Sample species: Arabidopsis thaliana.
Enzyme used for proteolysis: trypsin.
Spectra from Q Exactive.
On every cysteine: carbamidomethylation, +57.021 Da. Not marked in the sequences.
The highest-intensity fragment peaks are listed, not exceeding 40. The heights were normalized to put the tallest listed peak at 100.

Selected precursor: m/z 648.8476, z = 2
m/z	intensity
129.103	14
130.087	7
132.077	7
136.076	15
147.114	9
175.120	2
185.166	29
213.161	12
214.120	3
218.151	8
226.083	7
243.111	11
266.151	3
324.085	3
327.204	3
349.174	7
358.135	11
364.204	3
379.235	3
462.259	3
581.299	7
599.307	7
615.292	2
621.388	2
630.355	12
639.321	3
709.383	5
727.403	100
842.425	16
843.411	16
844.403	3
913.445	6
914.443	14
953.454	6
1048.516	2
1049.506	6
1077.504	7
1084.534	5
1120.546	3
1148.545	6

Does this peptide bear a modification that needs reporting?
No, none.

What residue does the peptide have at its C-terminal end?
It is lysine (K).

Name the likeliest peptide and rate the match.
  IVNQDPPALSDK, probability 99%

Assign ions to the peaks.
[(129.103, "y1-H2O"), (130.087, "y1-NH3"), (147.114, "y1"), (185.166, "a2"), (213.161, "b2"), (214.120, "internal-VN"), (243.111, "internal-NQ"), (266.151, "internal-PPA"), (327.204, "b3"), (349.174, "y3"), (358.135, "internal-NQD"), (364.204, "y7²⁺"), (379.235, "internal-PPAL"), (462.259, "y4"), (581.299, "internal-PPALSD"), (630.355, "y6"), (727.403, "y7"), (842.425, "y8"), (1084.534, "y10")]

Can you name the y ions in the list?
y1, y3, y4, y6, y7, y8 and y10.

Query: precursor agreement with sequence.
Against the calculated m/z of 648.8433, the error is +6.6 ppm.

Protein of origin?
Ureidoglycolate hydrolase (UAH, Q8VXY9), residues 387 to 398 (other genes whose proteins hold it: 3).